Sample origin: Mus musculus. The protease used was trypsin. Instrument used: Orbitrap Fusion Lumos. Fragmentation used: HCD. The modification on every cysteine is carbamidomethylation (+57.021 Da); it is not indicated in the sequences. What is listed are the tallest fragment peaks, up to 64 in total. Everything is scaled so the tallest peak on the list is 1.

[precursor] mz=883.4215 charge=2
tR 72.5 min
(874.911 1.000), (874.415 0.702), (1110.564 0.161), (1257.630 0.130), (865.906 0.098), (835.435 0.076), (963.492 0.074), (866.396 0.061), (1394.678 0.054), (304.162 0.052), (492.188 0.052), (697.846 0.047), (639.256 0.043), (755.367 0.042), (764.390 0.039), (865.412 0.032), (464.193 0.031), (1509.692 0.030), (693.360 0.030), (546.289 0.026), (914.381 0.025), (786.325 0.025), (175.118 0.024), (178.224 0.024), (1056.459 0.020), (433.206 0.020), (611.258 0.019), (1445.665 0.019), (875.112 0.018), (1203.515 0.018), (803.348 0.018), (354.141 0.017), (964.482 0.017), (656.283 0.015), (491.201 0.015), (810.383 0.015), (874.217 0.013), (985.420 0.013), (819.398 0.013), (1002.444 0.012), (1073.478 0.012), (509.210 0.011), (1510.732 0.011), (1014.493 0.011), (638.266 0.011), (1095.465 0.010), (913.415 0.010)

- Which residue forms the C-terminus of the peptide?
  The residue is arginine (R).

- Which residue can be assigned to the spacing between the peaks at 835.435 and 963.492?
  Subtraction gives 128.057, which matches the residue mass of glutamine (Q) (128.059).

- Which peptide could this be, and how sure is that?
  QQDHFFQAAFLEER, confident

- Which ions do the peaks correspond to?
  175.118 is y(1); 304.162 is y(2); 354.141 is b(3)-H2O; 433.206 is y(3); 491.201 is b(4)-H2O; 492.188 is b(4)-NH3; 509.210 is b(4); 546.289 is y(4); 638.266 is b(5)-H2O; 639.256 is b(5)-NH3; 656.283 is b(5); 693.360 is y(5); 697.846 is y(11)²⁺; 755.367 is y(12)²⁺; 764.390 is y(6); 786.325 is b(6)-NH3; 803.348 is b(6); 810.383 is y(13)-H2O²⁺; 819.398 is y(13)²⁺; 835.435 is y(7); 874.415 is parent-H2O²⁺; 874.911 is parent-NH3²⁺; 914.381 is b(7)-NH3; 963.492 is y(8); 985.420 is b(8)-NH3; 1002.444 is b(8); 1056.459 is b(9)-NH3; 1073.478 is b(9); 1110.564 is y(9); 1203.515 is b(10)-NH3; 1257.630 is y(10); 1394.678 is y(11); 1445.665 is b(12)-NH3; 1509.692 is y(12)

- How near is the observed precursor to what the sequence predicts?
  The mass error is +3.7 ppm, as the calculated m/z is 883.4183.

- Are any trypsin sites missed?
  No site was missed.

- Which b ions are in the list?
  b4, b5, b6, b8 and b9.

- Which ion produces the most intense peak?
  The ion at m/z 874.911 is parent-NH3²⁺, corresponding to the whole peptide after loss of ammonia.